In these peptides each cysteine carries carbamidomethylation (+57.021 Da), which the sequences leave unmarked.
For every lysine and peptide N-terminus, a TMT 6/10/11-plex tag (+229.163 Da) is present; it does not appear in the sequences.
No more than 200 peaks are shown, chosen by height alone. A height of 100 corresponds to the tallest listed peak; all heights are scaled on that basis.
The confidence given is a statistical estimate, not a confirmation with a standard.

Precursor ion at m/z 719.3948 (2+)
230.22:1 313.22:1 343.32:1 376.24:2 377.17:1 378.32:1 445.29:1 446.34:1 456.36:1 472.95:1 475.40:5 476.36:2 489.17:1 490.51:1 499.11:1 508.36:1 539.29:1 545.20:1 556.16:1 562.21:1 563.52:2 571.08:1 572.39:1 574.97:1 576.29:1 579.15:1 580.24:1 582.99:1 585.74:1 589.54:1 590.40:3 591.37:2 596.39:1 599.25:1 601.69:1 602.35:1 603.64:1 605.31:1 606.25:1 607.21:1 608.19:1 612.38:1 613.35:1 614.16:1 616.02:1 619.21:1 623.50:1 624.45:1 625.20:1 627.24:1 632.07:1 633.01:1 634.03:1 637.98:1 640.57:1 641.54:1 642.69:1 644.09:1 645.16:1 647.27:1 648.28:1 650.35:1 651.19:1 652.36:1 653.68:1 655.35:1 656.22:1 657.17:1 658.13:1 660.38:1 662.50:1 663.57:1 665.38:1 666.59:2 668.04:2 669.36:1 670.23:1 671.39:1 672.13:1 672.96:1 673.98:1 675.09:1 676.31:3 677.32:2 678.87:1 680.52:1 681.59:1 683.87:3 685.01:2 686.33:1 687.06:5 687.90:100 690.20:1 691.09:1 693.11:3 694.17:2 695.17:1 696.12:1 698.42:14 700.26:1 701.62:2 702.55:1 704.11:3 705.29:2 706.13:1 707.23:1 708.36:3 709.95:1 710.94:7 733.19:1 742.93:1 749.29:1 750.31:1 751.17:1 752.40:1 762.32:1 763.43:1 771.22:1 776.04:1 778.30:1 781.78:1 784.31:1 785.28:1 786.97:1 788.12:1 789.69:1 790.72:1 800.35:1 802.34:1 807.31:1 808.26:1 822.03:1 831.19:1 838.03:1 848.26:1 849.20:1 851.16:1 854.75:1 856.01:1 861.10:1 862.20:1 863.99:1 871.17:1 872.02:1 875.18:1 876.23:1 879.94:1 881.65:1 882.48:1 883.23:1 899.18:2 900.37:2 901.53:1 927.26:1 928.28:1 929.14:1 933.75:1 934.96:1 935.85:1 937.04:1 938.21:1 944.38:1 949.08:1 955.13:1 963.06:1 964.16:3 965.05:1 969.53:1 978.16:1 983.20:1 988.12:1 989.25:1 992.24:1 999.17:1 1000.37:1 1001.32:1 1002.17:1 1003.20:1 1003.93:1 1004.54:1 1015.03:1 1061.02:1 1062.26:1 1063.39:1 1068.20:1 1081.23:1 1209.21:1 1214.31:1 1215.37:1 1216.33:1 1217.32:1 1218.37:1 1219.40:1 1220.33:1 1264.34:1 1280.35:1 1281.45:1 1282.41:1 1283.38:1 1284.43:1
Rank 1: M[Oxidation]WLGDDVK 99%
Mods: oxidation on M1
Formula: C59[13C]8H106N12[15N]2O18S
Monoisotopic mass: 1436.7739 Da
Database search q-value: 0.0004
From protein: Bifunctional UDP-N-acetylglucosamine 2-epimerase/N-acetylmannosamine kinase (GNE, Q9Y223)
Residues: 203-210
Protein's organism: Homo sapiens
Neutral mass: 1436.775 Da
Order not shown by the fragments: M1-L3, G4-D5, V7-K8
Explained peaks:
mz,ion
475.40,y2
676.31,b3
590.40,y3
476.36,y2 isotope

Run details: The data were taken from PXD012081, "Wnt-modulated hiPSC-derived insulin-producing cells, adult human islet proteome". Sampled organism(s): Homo sapiens. Cells and islets lysed, FASP digestion, TMT 11-plex labelling, offline basic pH reversed-phase fractionation into 12 fractions; nanoLC (Accucore C18, 2.5 h gradient) on Orbitrap Fusion with multi-notch SPS-MS3 quantification. Sample conditions: run type: fraction series; material: hiPSC-derived pancreatic endocrine cells and adult pancreatic islets (mixed in TMT pool); extract: basic pH reversed-phase peptide fraction. The protease here was trypsin. These are CID spectra acquired on Orbitrap Fusion. The fragment scans are low resolution (about ±0.5 m/z).